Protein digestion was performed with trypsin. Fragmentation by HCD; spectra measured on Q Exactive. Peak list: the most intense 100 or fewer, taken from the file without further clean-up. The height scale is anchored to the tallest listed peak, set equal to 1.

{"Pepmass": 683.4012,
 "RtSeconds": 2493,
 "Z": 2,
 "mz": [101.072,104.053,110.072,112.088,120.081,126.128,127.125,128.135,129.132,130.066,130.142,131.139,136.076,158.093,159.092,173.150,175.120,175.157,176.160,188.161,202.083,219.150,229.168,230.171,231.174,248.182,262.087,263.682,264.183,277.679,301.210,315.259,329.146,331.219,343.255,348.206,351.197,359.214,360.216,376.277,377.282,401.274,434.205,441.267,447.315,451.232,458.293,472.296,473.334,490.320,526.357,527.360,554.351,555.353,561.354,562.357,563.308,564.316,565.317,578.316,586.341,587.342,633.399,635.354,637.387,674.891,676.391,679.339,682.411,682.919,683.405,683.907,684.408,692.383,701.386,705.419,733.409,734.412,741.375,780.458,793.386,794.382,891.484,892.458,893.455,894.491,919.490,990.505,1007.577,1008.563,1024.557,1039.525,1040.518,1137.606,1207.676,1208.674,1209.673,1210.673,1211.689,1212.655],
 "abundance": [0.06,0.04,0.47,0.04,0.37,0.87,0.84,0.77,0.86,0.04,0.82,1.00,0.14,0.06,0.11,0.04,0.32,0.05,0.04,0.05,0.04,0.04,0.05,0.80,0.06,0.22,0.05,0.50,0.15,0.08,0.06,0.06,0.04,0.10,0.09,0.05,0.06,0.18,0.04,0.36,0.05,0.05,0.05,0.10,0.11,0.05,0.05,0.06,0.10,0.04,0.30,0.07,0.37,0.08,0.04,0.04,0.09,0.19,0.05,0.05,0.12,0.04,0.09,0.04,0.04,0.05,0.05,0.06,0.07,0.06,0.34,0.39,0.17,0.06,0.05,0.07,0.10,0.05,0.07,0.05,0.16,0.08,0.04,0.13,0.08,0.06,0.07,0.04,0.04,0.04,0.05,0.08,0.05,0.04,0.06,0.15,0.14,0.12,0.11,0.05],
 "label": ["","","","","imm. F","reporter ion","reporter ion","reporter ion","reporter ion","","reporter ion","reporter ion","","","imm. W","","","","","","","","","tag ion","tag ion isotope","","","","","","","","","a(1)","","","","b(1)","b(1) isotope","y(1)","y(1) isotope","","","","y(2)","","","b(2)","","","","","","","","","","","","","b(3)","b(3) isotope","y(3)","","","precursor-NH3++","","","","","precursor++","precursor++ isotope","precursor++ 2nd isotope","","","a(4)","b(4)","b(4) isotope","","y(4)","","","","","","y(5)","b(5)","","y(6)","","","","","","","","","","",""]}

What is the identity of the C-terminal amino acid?
That is lysine (K).

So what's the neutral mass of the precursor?
Applying (m/z − 1.00728) × 2 yields 1364.788 Da.

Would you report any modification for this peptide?
Yes. Modification entry: a TMT 6/10/11-plex tag on the N-terminus and a TMT 6/10/11-plex tag on K7.

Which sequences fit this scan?
[TMT6plex]-ELNFWAK[TMT6plex]
Probability: 99%
Next best: n/a